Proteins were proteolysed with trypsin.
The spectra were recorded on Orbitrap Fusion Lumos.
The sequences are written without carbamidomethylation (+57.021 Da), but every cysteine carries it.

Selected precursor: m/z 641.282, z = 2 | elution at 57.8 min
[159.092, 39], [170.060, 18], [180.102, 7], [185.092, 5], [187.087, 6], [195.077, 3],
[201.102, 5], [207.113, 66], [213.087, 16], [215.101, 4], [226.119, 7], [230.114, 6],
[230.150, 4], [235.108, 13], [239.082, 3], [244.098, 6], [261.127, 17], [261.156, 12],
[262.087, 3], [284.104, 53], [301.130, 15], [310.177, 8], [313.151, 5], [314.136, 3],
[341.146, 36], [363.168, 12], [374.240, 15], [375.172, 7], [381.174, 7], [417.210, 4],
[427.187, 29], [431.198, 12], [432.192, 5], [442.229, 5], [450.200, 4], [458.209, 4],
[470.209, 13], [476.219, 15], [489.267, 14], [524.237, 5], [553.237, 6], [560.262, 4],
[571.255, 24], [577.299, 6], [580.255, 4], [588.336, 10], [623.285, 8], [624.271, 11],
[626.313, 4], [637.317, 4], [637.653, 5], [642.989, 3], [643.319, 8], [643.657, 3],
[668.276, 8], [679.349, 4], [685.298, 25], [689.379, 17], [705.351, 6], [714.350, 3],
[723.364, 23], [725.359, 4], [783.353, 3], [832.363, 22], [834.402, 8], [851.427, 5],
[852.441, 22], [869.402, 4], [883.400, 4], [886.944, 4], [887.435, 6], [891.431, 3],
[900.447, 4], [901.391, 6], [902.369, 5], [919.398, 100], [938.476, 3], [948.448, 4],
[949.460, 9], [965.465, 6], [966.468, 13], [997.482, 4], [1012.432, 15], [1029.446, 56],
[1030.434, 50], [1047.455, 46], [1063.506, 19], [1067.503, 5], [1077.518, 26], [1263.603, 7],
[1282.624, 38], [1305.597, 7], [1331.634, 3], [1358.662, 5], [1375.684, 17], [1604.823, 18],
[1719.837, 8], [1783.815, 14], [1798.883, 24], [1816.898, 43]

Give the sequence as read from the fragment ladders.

The precursor at m/z 641.282 with charge 2+ has a neutral mass of 1280.549 Da.

Series: y; read from: C-terminus; start: water plus a proton (19.018):
y2 310.177: +291.159 = possibly K + Y
y3 470.209: +160.032 = C(+57.02)
y4 571.255: +101.046 = T
y5 685.298: +114.043 = N
y6 832.363: +147.065 = F
y7 919.398: +87.035 = S
y8 1047.455: +128.057 = Q
Gap from the last y ion to MH+: 234.10 = possibly A + Y, or F + S, or H + P

Starting from a proton (1.007), the b series reads from the N-terminus:
b2 235.108: +234.101 = possibly A + Y, or F + S, or H + P
b3 363.168: +128.060 = Q
b4 450.200: +87.032 = S

That gives [234.101]QSFNTC[291.159]; these steps do not settle the rest.

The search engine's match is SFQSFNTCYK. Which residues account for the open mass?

- SF: calculated 234.100, observed 234.101
- YK: calculated 291.158, observed 291.159
Whole peptide: calculated 1280.550 Da, measured 1280.549.

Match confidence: 0.99
Peaks accounted for:
ion	m/z
a2	207.113
b2	235.108
y2	310.177
b3	363.168
b4-H2O	432.192
b4	450.200
y3	470.209
y8++	524.237
y4	571.255
y5-NH3	668.276
y5	685.298
y6	832.363
y7-H2O	901.391
y7-NH3	902.369
y7	919.398
y8-H2O	1029.446
y8-NH3	1030.434
y8	1047.455